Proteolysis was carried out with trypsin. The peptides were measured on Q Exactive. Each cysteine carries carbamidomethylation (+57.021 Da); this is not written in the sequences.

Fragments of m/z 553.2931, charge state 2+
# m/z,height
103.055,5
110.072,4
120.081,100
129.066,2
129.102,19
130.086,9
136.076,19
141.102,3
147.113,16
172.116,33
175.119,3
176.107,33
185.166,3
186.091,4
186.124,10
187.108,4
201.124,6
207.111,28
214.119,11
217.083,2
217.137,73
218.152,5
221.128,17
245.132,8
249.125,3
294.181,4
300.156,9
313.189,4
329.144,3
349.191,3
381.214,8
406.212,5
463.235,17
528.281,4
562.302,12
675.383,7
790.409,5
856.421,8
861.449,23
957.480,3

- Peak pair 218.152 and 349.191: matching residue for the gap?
  The gap comes to 131.039. The residue that fits is methionine (M), residue mass 131.040.

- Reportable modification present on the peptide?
  No.

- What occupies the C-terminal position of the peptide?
  Lysine, i.e. K.

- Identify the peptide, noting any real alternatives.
    MIADIVGGMAK: 0.99

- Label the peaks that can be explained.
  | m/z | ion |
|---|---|
| 129.102 | y1-H2O |
| 130.086 | y1-NH3 |
| 147.113 | y1 |
| 201.124 | y2-NH3 |
| 214.119 | int(VGG) |
| 217.137 | a2 |
| 218.152 | y2 |
| 245.132 | b2 |
| 300.156 | int(IAD) |
| 349.191 | y3 |
| 406.212 | y4 |
| 463.235 | y5 |
| 562.302 | y6 |
| 675.383 | y7 |
| 790.409 | y8 |
| 861.449 | y9 |

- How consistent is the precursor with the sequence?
  The calculated m/z is 553.2908, so the error is +4.1 ppm.

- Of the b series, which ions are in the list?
  b2.

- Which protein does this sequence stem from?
  Phosphoribosylformylglycinamidine cyclo-ligase (purM, S5ZPE2, Treponema pedis), residues 122 to 132.

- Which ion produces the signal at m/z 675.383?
  m/z 675.383 is labelled y7, which refers to the last 7 residues (IVGGMAK), charge 1+.